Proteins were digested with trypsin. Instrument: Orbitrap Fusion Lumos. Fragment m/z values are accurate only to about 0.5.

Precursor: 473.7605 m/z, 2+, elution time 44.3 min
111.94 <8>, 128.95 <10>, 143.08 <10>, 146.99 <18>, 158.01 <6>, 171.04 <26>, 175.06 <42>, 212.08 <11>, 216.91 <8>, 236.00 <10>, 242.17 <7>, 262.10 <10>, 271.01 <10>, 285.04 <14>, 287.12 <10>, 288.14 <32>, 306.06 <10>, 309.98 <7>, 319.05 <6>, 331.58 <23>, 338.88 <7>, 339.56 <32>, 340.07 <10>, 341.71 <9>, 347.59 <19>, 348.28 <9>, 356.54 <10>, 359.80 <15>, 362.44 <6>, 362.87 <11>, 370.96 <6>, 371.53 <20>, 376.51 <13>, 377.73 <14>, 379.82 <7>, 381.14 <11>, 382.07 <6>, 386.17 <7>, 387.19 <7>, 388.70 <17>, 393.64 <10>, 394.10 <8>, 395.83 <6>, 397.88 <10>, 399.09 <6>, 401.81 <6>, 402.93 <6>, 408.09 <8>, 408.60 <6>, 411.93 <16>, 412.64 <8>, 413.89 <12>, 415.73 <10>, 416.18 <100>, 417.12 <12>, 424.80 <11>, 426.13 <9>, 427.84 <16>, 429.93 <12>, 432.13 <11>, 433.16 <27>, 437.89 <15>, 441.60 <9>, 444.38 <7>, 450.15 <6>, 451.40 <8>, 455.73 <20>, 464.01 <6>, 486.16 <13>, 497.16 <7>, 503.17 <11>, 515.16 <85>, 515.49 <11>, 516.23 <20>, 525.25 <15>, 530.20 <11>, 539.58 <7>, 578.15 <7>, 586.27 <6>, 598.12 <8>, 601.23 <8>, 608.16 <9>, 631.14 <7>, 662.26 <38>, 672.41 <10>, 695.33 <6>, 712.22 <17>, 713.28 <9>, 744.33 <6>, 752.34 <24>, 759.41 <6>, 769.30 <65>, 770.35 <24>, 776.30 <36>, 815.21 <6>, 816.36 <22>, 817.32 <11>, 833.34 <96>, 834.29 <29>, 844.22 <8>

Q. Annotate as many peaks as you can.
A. 175.06 [y1]; 288.14 [y2]; 416.18 [y3]; 515.16 [y4]; 662.26 [y5]; 331.58 [y5++]; 776.30 [y6]; 388.70 [y6++]; 833.34 [y7]; 171.04 [b2]; 285.04 [b3]; 432.13 [b4]; 158.01 [y1-NH3]; 816.36 [y7-NH3]; 143.08 [a2]; 744.33 [a7]; 417.12 [y3 iso1]; 817.32 [y7-NH3 iso1]; 834.29 [y7 iso1]

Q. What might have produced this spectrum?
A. LGNM[Oxidation]VQIR 0.99

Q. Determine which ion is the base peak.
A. m/z 416.18 = y3; the last 3 residues (QIR), charge 1+.

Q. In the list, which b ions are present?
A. b2, b3 and b4.

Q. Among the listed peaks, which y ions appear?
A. y1, y2, y3, y4, y5, y6 and y7.

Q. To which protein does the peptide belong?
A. sn-glycerol-3-phosphate-binding periplasmic protein UgpB (ugpB, Q0K995), residues 390 to 397.